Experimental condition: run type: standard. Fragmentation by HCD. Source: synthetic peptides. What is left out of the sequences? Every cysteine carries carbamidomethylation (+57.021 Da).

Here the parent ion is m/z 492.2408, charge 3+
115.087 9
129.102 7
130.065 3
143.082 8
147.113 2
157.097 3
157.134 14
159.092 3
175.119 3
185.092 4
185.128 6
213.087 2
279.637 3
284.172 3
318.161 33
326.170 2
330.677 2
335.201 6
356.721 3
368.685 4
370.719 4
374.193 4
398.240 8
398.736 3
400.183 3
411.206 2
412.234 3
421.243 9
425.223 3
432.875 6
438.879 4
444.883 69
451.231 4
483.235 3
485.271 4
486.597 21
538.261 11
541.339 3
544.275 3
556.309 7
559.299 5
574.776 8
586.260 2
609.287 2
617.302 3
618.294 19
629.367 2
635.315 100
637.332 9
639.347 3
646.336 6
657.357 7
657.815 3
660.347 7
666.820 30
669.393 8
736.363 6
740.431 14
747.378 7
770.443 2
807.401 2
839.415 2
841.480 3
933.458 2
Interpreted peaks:
147.113 → y1 +K
284.172 → y2 +H
412.234 → y3 +Q
559.299 → y4 +F
660.347 → y5 +T
330.677 → y5(2+)
747.378 → y6 +S
374.193 → y6(2+)
933.458 → y7 +W
574.776 → y10(2+) +AGS
618.294 → y11(2+) +S
666.820 → y12(2+) +P
444.883 → y12(3+)
143.082 → b2 +AA
129.102 → y1-H2O
609.287 → y11-H2O(2+)
657.815 → y12-H2O(2+)
115.087 → a2
400.183 → int(PSAGS)
586.260 → int(PSAGSW)
159.092 → Imm-W
First choice: AAPSAGSWSTFQHK
Match confidence: high, 99%
Competing matches: none found
Modifications: none; Formula: C66H95N19O20; Calculated mass: 1473.7001 Da; Cleavages seen: 10 of 13; Residues whose order the peaks leave open: A5-S7